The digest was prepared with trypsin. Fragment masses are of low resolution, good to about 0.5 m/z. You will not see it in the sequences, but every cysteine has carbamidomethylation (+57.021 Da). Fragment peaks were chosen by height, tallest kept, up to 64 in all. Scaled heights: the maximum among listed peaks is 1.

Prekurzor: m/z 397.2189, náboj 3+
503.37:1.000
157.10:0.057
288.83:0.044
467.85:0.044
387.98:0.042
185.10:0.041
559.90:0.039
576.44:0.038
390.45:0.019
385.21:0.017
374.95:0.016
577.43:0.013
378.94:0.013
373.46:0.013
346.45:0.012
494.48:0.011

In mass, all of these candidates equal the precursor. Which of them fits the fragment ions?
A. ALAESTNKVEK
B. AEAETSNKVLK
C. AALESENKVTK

Answer: A, ALAESTNKVEK. Matched fragment ions of the b and y series: 6 for A, 1 for B and 3 for C.

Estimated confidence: 99%
Explained peaks:
  503.37 y4 or y9++
  157.10 a2
  467.85 y8++
  185.10 b2
  559.90 y10++